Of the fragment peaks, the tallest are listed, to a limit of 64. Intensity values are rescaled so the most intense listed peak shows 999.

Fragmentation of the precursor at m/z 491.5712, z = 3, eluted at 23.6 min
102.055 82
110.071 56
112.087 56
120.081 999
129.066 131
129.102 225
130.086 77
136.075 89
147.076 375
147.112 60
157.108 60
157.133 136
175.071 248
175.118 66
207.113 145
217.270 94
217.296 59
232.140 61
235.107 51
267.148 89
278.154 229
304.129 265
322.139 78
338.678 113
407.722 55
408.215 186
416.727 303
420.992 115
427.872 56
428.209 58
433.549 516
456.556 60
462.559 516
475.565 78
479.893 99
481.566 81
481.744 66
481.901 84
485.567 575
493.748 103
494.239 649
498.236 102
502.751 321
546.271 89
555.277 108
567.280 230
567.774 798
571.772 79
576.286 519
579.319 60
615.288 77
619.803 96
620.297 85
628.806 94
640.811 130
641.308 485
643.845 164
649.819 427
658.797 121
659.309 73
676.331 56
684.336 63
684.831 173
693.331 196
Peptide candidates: {"SSFFGDRGSGSRGR": "99%"}
PTMs: none
Share of listed intensity explained: 72%
Bonds covered: 8 of 13
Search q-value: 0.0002
Organism: Mus musculus
Order taken from the database: G5-D6, G8-R12
Assignments:
102.055 82 ?
110.071 56 ?
112.087 56 imm R-NH3
120.081 999 imm F
129.066 131 ?
129.102 225 ?
130.086 77 ?
136.075 89 ?
147.076 375 a2
147.112 60 ?
157.108 60 y1-H2O
157.133 136 ?
175.071 248 b2
175.118 66 y1
207.113 145 int(SF-CO)
217.270 94 ?
217.296 59 ?
232.140 61 y2
235.107 51 int(SF)
267.148 89 ?
278.154 229 ?
304.129 265 b3-H2O
322.139 78 b3
338.678 113 y7++
407.722 55 y8-H2O++
408.215 186 y8-NH3++
416.727 303 y8++
420.992 115 ?
427.872 56 ?
428.209 58 ?
433.549 516 y12+++
456.556 60 ?
462.559 516 y13+++
475.565 78 ?
479.893 99 ?
481.566 81 ?
481.744 66 ?
481.901 84 ?
485.567 575 precursor-H2O+++
493.748 103 y10-H2O++
494.239 649 y10-NH3++
498.236 102 ?
502.751 321 y10++
546.271 89 ?
555.277 108 ?
567.280 230 y11-H2O++
567.774 798 y11-NH3++
571.772 79 ?
576.286 519 y11++
579.319 60 ?
615.288 77 ?
619.803 96 ?
620.297 85 ?
628.806 94 ?
640.811 130 y12-H2O++
641.308 485 y12-NH3++
643.845 164 ?
649.819 427 y12++
658.797 121 ?
659.309 73 ?
676.331 56 ?
684.336 63 y13-H2O++
684.831 173 ?
693.331 196 y13++

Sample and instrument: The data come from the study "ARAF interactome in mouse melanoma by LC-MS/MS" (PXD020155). Taxon: Mus musculus. Experimental condition: strain: NRAS-mutated mouse melanoma cells; material: cultured melanoma cells; medium: HAM F-12 with 10% fetal bovine serum; extract: anti-ARAF immunoprecipitation, on-bead tryptic digest. Proteolysis: trypsin. Measured on Q Exactive HF-X (HCD).